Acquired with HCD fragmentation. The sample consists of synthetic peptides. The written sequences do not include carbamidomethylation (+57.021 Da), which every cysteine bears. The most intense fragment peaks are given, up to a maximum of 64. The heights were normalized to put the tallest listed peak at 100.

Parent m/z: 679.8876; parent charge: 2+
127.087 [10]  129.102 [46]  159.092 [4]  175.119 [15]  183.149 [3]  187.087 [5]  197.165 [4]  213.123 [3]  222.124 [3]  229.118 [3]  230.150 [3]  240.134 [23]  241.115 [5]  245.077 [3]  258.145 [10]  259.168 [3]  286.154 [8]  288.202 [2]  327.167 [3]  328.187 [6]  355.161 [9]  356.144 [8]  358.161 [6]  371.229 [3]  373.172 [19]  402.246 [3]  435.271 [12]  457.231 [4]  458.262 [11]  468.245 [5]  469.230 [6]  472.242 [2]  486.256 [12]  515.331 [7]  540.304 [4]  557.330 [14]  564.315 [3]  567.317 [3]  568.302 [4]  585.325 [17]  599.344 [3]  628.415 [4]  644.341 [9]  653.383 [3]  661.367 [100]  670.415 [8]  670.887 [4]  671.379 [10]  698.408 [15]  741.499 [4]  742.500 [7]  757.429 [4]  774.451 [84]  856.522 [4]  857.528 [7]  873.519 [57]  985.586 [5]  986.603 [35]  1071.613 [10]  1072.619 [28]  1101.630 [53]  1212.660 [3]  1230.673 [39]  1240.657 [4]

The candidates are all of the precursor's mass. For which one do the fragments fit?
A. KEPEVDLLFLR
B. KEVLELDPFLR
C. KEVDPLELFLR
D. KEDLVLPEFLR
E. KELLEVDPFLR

Answer: D
The number of matched b and y ions is 6 for A, 7 for B, 7 for C, 15 for D and 7 for E.

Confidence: 0.99
Assigned peaks: 175.119 [y1 +R], 288.202 [y2 +L], 435.271 [y3 +F], 564.315 [y4 +E], 661.367 [y5 +P], 774.451 [y6 +L], 873.519 [y7 +V], 986.603 [y8 +L], 1101.630 [y9 +D], 1230.673 [y10 +E], 258.145 [b2 +KE], 373.172 [b3 +D], 486.256 [b4 +L], 585.325 [b5 +V], 698.408 [b6 +L], 644.341 [y5-17], 757.429 [y6-17], 1212.660 [y10-18], 240.134 [b2-18], 355.161 [b3-18], 356.144 [b3-17], 468.245 [b4-18], 469.230 [b4-17], 567.317 [b5-18], 568.302 [b5-17], 230.150 [a2], 458.262 [a4], 557.330 [a5], 670.415 [a6], 670.887 [precursor-18^2], 671.379 [precursor-17^2], 229.118 [internal DL], 245.077 [internal ED], 328.187 [internal DLV], 358.161 [internal EDL], 457.231 [internal EDLV]